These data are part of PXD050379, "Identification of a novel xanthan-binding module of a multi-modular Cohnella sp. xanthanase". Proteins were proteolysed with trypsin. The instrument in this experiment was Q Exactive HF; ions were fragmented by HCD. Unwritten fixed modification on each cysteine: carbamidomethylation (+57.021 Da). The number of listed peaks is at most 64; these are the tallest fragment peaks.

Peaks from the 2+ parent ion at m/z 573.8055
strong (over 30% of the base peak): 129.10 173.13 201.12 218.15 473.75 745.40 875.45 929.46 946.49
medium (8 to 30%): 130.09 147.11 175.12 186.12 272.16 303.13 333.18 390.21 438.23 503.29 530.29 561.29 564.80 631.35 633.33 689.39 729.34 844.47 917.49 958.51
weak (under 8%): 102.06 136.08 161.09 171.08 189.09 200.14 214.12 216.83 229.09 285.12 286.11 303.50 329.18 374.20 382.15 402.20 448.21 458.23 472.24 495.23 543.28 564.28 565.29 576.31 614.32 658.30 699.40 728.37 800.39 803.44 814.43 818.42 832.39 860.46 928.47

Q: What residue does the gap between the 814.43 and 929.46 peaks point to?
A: The gap comes to 115.03. The residue that fits is aspartate (D), residue mass 115.03.

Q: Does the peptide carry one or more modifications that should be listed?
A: Yes, report deamidation on Q4.

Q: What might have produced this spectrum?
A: TQVQ(deam)LVSGDAK (prob. 99%)

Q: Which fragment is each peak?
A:
m/z 147.11: y1
m/z 218.15: y2
m/z 333.18: y3
m/z 689.39: y7
m/z 818.42: y8
m/z 917.49: y9
m/z 329.18: b3
m/z 458.23: b4
m/z 814.43: b8
m/z 929.46: b9
m/z 129.10: y1-H2O
m/z 130.09: y1-NH3
m/z 200.14: y2-H2O
m/z 201.12: y2-NH3
m/z 564.80: precursor-H2O++
m/z 565.29: precursor-NH3++

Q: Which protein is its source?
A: Ig-like domain-containing protein (KB449_18615, A0ABT6TK94, Cohnella hashimotonis), residues 1430 to 1440.

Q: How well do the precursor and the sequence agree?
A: Since the calculated m/z is 573.8037, the error works out to +3.2 ppm.

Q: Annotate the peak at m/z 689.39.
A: The ion y7 accounts for m/z 689.39: the last 7 residues (LVSGDAK), charge 1+.

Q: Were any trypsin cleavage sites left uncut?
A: Zero missed sites.